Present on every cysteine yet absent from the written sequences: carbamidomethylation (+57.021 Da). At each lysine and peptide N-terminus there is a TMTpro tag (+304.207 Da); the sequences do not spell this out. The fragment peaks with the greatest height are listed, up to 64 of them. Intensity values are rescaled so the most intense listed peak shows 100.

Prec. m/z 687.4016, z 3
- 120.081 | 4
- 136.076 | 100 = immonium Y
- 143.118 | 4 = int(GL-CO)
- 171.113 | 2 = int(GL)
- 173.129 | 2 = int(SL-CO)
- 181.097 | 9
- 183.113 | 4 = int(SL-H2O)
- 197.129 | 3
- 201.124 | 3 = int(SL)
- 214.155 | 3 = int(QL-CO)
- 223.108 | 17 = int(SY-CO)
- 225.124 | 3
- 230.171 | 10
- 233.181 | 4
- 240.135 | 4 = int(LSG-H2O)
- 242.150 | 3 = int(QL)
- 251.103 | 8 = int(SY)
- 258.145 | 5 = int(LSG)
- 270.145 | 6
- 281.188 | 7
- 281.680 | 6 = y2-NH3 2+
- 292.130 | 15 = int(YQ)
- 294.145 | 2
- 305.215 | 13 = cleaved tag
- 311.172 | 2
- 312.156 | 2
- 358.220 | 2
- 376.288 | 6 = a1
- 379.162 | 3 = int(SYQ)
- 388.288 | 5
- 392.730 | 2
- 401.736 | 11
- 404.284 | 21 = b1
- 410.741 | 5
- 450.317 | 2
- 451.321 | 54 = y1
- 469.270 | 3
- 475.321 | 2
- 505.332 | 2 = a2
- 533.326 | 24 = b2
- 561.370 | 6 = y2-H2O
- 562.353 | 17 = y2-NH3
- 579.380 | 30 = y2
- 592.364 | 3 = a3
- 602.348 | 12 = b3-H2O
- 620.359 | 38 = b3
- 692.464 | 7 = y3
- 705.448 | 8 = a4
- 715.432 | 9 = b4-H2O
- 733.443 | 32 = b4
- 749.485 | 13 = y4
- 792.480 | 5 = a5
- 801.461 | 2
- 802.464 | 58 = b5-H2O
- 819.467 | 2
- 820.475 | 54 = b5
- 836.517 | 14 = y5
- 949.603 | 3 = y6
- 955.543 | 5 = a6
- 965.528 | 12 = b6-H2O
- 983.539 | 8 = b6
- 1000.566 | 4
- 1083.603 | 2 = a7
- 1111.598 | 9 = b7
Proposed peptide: VESLSYQLSGLQK (almost certain, 99%)
Elemental formula: C80[13C]14H156N18[15N]4O28 | Calculated mass: 2059.1811 Da | Precursor mass error: +0.9 ppm | Intensity explained: 87% | Species: Rattus norvegicus | Precursor neutral mass: 2059.183 Da

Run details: Sample origin: Rattus norvegicus. Sample details: material: whole brain. Enzyme: trypsin. Instrument = Orbitrap Fusion; fragmentation = HCD.